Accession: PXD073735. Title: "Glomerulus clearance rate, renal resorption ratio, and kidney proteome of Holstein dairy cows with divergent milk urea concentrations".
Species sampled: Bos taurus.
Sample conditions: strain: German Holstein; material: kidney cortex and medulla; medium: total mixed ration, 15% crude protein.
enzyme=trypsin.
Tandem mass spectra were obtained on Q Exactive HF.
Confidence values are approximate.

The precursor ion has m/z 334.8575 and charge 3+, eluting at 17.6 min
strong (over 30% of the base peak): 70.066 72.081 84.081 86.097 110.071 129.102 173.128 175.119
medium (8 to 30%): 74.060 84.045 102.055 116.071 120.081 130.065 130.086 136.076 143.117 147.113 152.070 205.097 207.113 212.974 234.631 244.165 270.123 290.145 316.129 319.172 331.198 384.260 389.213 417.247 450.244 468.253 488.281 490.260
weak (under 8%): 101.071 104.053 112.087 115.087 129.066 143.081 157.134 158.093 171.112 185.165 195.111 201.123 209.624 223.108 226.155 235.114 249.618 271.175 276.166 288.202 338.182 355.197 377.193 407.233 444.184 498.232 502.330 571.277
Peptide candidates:
1) KAALETVDR (high, 99%)
PTMs: none
Precursor error: +0.1 ppm
Intensity explained: 41%
Bonds covered: 6 of 8
Protein: Serine/threonine-protein kinase mTOR (MTOR, A0A3Q1MEZ6)
Protein positions: 1143-1151
Species: Bos taurus
Precursor neutral mass: 1001.551 Da
Order taken from the database: K1-A3
Annotation: 175.119 [y1]; 290.145 [y2]; 389.213 [y3]; 195.111 [y3²⁺]; 490.260 [y4]; 271.175 [b3]; 384.260 [b4]; 158.093 [y1-NH3]; 72.081 [imm V]; 74.060 [imm T]; 84.045 [imm E-H2O]; 84.081 [imm K-NH3]; 86.097 [imm L/I]; 102.055 [imm E]; 112.087 [imm R-NH3]